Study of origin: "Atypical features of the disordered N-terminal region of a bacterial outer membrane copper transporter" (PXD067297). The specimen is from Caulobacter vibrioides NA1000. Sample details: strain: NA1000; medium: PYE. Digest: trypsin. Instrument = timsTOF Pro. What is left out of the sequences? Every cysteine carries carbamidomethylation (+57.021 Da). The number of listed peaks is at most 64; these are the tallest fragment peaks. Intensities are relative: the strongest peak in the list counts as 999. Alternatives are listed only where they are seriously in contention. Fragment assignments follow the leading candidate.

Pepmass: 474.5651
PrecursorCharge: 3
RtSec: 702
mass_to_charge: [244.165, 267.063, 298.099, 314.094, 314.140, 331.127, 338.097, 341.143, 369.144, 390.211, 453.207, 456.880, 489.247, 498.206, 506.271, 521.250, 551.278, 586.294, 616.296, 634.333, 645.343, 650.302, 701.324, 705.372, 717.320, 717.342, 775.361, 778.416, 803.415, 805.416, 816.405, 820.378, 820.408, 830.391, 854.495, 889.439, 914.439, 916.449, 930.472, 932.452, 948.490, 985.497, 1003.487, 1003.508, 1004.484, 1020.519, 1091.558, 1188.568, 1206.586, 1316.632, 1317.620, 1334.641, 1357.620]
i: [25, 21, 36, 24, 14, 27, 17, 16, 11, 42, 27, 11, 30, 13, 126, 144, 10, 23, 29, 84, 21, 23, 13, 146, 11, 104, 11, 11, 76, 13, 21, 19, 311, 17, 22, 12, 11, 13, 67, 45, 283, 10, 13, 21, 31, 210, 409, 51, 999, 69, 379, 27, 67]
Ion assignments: y4 (506.27) | y9 (1020.52) | y10 (1091.56) | y11 (1206.59) | y12 (1334.64) | b3 (331.13) | y4-NH3 (489.25) | y5-NH3 (645.34) | y7-NH3 (803.42) | y8-NH3 (932.45) | y9-NH3 (1003.49) | y11-H2O (1188.57) | y12-H2O (1316.63) | y12-NH3 (1317.62) | b3-NH3 (314.09)
Candidates:
1. SQDAAESARPYAR	high, 90%
PTMs: none
Formula: C58H92N20O22
Error: +2.8 ppm
Share of listed intensity explained: 59%
Bonds covered: 5 of 12
Protein match: ATP synthase gamma chain (atpG, B8H5I1)
Species: Caulobacter vibrioides
Order not shown by the fragments: A5-R9, P10-R13